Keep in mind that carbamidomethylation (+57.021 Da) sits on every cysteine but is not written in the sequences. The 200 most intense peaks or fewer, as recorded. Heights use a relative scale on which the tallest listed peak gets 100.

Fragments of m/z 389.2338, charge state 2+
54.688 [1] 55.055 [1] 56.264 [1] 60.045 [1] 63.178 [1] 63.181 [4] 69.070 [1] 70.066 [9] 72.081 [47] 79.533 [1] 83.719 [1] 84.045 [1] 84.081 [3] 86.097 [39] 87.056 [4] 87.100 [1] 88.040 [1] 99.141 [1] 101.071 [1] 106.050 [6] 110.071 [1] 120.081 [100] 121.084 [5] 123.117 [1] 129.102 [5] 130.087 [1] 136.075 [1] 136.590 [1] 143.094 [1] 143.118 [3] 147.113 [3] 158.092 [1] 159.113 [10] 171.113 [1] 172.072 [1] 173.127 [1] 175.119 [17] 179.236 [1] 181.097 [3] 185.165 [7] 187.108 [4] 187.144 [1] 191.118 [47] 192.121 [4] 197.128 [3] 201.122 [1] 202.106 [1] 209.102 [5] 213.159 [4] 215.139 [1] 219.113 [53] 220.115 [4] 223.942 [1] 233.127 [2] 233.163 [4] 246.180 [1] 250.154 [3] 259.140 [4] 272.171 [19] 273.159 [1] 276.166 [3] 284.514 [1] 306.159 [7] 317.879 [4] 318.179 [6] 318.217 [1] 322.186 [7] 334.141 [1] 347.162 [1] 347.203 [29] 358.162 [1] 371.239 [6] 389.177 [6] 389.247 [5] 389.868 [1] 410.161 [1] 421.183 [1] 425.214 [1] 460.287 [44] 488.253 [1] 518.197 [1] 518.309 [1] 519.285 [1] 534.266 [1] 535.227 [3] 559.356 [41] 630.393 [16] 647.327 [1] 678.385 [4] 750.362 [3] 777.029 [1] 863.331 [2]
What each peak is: none
Best hit: unassigned
Measured neutral mass: 776.453 Da

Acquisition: Sample origin: Arabidopsis thaliana. Recorded for this sample: strain: Col-0; material: root; treatment: biotin 150 µM, 1 h; extract: streptavidin pull-down of biotinylated proteins. For digestion, trypsin was used. The mass spectrometer used for acquisition was Q Exactive HF. These are deconvoluted peaks, so an ion of higher charge, the precursor included, can appear at its 1+ m/z.